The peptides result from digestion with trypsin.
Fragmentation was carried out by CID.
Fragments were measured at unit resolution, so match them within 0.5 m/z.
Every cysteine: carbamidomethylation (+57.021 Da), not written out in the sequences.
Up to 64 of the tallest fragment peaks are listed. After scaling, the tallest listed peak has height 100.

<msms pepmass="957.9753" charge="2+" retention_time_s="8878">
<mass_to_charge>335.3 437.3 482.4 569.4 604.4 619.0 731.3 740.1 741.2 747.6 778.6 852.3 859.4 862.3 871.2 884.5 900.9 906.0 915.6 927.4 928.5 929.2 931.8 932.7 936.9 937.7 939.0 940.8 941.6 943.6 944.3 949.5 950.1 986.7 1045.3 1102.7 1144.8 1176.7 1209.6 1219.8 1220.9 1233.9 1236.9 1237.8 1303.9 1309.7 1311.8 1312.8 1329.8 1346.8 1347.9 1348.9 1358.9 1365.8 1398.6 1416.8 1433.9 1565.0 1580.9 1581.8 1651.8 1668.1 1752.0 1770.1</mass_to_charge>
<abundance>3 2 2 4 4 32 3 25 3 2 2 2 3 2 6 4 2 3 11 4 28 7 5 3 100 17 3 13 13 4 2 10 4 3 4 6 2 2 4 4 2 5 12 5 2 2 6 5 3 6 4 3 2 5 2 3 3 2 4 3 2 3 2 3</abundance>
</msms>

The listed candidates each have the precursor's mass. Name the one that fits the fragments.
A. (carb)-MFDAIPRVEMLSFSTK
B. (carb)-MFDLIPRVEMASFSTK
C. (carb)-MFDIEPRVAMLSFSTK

C, that is, (carb)-MFDIEPRVAMLSFSTK.

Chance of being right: 90%
Interpreted peaks: 335.3 is y3 | 437.3 is b3 | 482.4 is y4 | 569.4 is y5 | 619.0 is y11²⁺ | 740.1 is y13²⁺ | 871.2 is y15²⁺ | 915.6 is b7-NH3 | 1102.7 is b9 | 1219.8 is y11-NH3 | 1220.9 is y11-NH3+i | 1236.9 is y11 | 1237.8 is y11+i | 1329.8 is b11-NH3 | 1346.8 is b11 | 1365.8 is y12 | 1416.8 is b12-NH3 | 1433.9 is b12 | 1580.9 is b13 | 1581.8 is b13+i | 1668.1 is b14 | 1752.0 is b15-NH3